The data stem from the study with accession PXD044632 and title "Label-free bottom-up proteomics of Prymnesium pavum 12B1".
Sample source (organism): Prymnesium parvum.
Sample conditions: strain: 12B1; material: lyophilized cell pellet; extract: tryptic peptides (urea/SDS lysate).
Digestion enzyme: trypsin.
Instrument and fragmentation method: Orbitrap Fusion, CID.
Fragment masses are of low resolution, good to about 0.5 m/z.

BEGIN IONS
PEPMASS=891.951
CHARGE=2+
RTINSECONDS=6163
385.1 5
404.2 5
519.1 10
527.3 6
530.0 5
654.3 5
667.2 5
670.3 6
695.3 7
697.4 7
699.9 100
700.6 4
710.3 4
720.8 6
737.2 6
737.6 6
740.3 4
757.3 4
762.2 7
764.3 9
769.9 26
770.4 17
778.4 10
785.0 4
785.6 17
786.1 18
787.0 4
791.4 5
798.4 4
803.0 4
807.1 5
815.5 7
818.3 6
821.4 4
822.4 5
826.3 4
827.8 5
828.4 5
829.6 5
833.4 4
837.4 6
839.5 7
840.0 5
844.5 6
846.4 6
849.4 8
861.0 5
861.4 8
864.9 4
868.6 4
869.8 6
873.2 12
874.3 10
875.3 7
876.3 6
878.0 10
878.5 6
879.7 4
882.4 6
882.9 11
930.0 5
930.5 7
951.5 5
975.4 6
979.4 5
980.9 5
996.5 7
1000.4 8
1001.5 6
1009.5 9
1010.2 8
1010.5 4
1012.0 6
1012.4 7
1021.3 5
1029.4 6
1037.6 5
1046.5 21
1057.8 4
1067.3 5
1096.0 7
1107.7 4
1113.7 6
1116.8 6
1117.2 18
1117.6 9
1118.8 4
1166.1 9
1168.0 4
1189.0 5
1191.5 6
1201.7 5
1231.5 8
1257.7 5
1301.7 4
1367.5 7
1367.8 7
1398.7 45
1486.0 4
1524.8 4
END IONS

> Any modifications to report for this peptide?
No modification to report.

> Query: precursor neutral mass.
Using (m/z − 1.00728) × 2, the mass is 1781.887 Da.

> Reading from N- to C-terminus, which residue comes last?
It is arginine (R).

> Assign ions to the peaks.
844.5  y8+
975.4  y9+ +M
1046.5  y10+ +A
1117.6  y11+ +A
1301.7  y13+ +PS
1398.7  y14+ +P
699.9  y14++
764.3  y15++ +E
385.1  b4+
737.2  b8+
996.5  b11+ +AMG
1367.5  b14+ +ELE
527.3  y5-H2O+
770.4  y7-NH3+
882.9  p-H2O++
1118.8  y11+ M+1

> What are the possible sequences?
GVVEPPSAAMGELEAAVR (prob. 99%)

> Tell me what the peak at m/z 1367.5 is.
m/z 1367.5 is assigned as b14+, that is, the first 14 residues (GVVEPPSAAMGELE), charge 1+.

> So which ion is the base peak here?
What appears at m/z 699.9 is y14++, namely the last 14 residues (PPSAAMGELEAAVR), charge 2+.